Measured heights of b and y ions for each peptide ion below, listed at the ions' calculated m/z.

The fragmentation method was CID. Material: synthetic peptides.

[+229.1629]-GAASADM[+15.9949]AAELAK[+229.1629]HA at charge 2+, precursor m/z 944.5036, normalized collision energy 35
429.266 22 [b3]
584.372 22 [y3]
655.409 22 [y4]
702.362 100 [b6]
768.493 22 [y5]
831.450 89 [b13++]
897.536 11 [y6]
899.980 56 [b14++]
968.573 11 [y7]
1039.610 11 [y8]
1120.514 11 [b10]
1186.645 33 [y9]
1233.598 11 [b11]
1304.635 11 [b12]

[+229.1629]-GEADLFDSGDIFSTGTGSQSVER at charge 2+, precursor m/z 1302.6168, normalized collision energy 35
403.230 1 [y3]
416.234 9 [b2]
487.271 7 [b3]
490.262 5 [y4]
554.765 4 [y11++]
602.298 61 [b4]
618.321 6 [y5]
628.299 2 [y12++]
684.841 4 [y13++]
705.353 8 [y6]
715.382 17 [b5]
742.355 4 [y14++]
762.374 7 [y7]
770.866 3 [y15++]
814.382 4 [y16++]
862.451 20 [b6]
863.422 7 [y8]
920.443 16 [y9]
945.429 4 [y18++]
977.478 100 [b7]
1001.971 10 [y19++]
1021.491 15 [y10]
1059.485 15 [y20++]
1064.510 14 [b8]
1108.523 28 [y11]
1121.531 9 [b9]
1159.525 7 [y22++]
1236.558 77 [b10]
1255.591 34 [y12]
1349.642 21 [b11]
1368.675 69 [y13]
1483.702 7 [y14]
1496.711 15 [b12]
1540.724 10 [y15]
1583.743 7 [b13]
1627.756 70 [y16]
1684.790 7 [b14]
1741.812 2 [b15]
1742.783 16 [y17]
1842.859 4 [b16]
1889.851 8 [y18]
1899.881 2 [b17]
1986.913 2 [b18]

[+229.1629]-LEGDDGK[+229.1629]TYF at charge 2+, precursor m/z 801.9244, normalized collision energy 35
329.150 3 [y2]
343.254 14 [b1]
430.197 3 [y3]
472.297 24 [b2]
480.255 1 [y6++]
529.318 7 [b3]
537.769 3 [y7++]
566.280 1 [y8++]
587.329 48 [b7++]
630.801 2 [y9++]
637.853 35 [b8++]
644.345 51 [b4]
719.385 69 [b9++]
759.372 100 [b5]
787.455 5 [y4]
816.394 2 [b6]
844.477 92 [y5]
959.504 45 [y6]
1074.531 4 [y7]
1131.552 22 [y8]
1173.652 2 [b7]
1260.595 15 [y9]
1274.699 2 [b8]

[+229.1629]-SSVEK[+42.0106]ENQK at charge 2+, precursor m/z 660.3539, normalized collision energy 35
259.632 3 [y4++]
275.171 5 [y2]
317.202 7 [b1]
344.685 2 [y5++]
389.214 26 [y3]
401.729 19 [b5++]
404.234 7 [b2]
458.740 2 [y7++]
466.250 18 [b6++]
502.256 8 [y8++]
503.303 37 [b3]
518.257 9 [y4]
523.272 6 [b7++]
587.301 27 [b8++]
632.345 90 [b4]
688.362 24 [y5]
802.451 71 [b5]
817.405 10 [y6]
916.473 5 [y7]
931.493 100 [b6]
1003.505 9 [y8]
1045.536 39 [b7]
1173.595 24 [b8]

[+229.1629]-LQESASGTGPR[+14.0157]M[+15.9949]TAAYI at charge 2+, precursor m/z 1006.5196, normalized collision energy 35
343.254 16 [b1]
471.313 16 [b2]
600.355 40 [b3]
627.811 2 [y12++]
664.362 11 [b11++]
685.323 1 [y6]
687.387 16 [b4]
706.846 2 [y14++]
737.880 5 [b12++]
758.425 25 [b5]
771.367 2 [y15++]
788.404 8 [b13++]
823.922 23 [b14++]
835.396 4 [y16++]
845.457 25 [b6]
859.441 59 [b15++]
902.478 14 [b7]
940.972 100 [b16++]
952.492 35 [y8]
1060.547 15 [b9]
1110.561 3 [y10]
1157.600 2 [b10]
1167.583 12 [y11]
1254.615 13 [y12]
1325.652 5 [y13]
1327.717 4 [b11]
1412.684 18 [y14]
1541.726 5 [y15]
1669.785 10 [y16]

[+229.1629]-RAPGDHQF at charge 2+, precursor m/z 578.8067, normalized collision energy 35
294.145 5 [y2]
363.708 24 [b5++]
386.271 5 [b1]
431.204 52 [y3]
432.238 17 [b6++]
457.308 5 [b2]
496.267 29 [b7++]
546.231 7 [y4]
554.361 2 [b3]
700.305 4 [y6]
726.410 100 [b5]
771.342 3 [y7]
863.469 4 [b6]

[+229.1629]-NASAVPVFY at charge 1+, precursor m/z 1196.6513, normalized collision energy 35
344.213 3 [b1]
415.250 7 [b2]
502.282 22 [b3]
525.271 2 [y4]
573.319 52 [b4]
672.388 100 [b5]
769.441 3 [b6]
868.509 20 [b7]
1015.577 25 [b8]

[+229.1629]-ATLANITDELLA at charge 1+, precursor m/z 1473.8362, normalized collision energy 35
515.339 6 [b3]
586.376 11 [b4]
700.419 25 [b5]
813.503 29 [b6]
914.551 13 [b7]
1029.578 67 [b8]
1158.620 77 [b9]
1271.704 100 [b10]
1384.788 88 [b11]

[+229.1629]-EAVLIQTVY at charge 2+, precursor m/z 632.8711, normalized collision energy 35
510.256 50 [y4]
529.318 25 [b3]
623.340 100 [y5]
755.486 75 [b5]
883.545 25 [b6]

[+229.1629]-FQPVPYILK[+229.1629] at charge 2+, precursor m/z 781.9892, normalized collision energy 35
376.276 40 [y1]
377.239 40 [b1]
431.784 4 [y5++]
489.360 33 [y2]
505.297 89 [b2]
529.844 3 [y7++]
602.350 27 [b3]
701.418 69 [b4]
765.507 12 [y4]
862.560 92 [y5]
961.534 15 [b6]
1058.681 100 [y7]
1074.619 16 [b7]
1186.740 15 [y8]
1187.703 19 [b8]